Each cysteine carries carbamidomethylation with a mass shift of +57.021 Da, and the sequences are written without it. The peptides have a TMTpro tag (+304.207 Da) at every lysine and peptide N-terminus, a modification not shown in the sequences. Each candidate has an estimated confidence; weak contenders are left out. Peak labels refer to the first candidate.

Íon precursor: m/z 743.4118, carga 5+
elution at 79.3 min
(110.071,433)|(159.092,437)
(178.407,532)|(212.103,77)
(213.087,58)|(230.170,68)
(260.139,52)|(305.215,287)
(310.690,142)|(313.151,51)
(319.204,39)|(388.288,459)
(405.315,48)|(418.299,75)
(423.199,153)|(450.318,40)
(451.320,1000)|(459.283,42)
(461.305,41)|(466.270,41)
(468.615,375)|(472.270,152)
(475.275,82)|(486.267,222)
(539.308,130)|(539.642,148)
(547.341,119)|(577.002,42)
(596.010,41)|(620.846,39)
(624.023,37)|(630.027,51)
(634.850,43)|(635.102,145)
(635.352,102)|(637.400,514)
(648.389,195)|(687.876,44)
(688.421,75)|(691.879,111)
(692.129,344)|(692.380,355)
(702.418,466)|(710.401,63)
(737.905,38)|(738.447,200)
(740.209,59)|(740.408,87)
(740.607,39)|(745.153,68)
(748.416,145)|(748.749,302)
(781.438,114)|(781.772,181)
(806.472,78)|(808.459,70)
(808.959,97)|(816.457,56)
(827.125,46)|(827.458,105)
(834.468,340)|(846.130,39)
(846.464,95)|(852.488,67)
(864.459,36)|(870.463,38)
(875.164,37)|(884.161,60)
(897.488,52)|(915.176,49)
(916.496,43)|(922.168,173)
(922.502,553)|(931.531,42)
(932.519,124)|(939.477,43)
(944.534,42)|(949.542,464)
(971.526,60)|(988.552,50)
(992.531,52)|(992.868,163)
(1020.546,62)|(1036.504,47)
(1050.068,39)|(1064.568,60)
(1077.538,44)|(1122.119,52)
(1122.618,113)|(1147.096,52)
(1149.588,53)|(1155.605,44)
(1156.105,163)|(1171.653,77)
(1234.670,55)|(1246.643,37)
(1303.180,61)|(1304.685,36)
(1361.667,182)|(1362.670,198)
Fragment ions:
y1: 451.320
y2: 637.400
y2²⁺: 319.204
y3: 738.447
y4: 852.488
y5: 949.542
y5²⁺: 475.275
y6: 1064.568
y8: 1234.670
y18²⁺: 1155.605
b1: 418.299
b2: 547.341
b3: 648.389
b4: 834.468
b5: 971.526
b5²⁺: 486.267
b6²⁺: 702.418
b6³⁺: 468.615
b8²⁺: 808.459
b8³⁺: 539.308
b9³⁺: 577.002
b10³⁺: 596.010
b13³⁺: 710.401
b14²⁺: 1122.119
b14³⁺: 748.416
b15²⁺: 1171.653
b15³⁺: 781.438
b16³⁺: 827.125
b17³⁺: 846.130
b19³⁺: 922.168
b21³⁺: 992.531
y2-NH3²⁺: 310.690
y5-H2O: 931.531
y5-NH3: 932.519
y5-H2O²⁺: 466.270
y18-NH3²⁺: 1147.096
b4-H2O: 816.457
a4: 806.472
int. PN: 212.103
int. PD: 213.087
int. PNT: 313.151
int. HGLD: 423.199
imm H: 110.071
imm W: 159.092
cleaved tag: 305.215
b8³⁺ iso1: 539.642
b14³⁺ iso1: 748.749
b15³⁺ iso1: 781.772
b8²⁺ iso1: 808.959
b16³⁺ iso1: 827.458
b17³⁺ iso1: 846.464
b19³⁺ iso1: 922.502
b21³⁺ iso1: 992.868
b14²⁺ iso1: 1122.618
Proposed sequence: IETWHKPDLGTLENVHGLDPNTWK
Reliability: very strong
Modified residues: only the fixed ones; Calculated monoisotopic mass: 3712.0195 Da; Mass error: +0.8 ppm; Bonds covered: 20 of 23; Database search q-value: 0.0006; Protein: Phosphatidylinositol transfer protein beta isoform (PITPNB, P48739); Taxon: Homo sapiens; Neutral mass: 3712.023 Da; Order taken from the database: P7-D8, T11-E13

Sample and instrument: Source species: Homo sapiens. The sample: strain: HCT116; material: cell lysate; extract: soluble fraction after 48-58 °C heat gradient; multiplexed treatments: water control, O-acetyl-ADP-ribose, ADP-ribose, nicotinamide, NAD, AMP (1 mM each). Peptides were generated by digestion with trypsin. Which instrument and fragmentation? Orbitrap Fusion Lumos and HCD.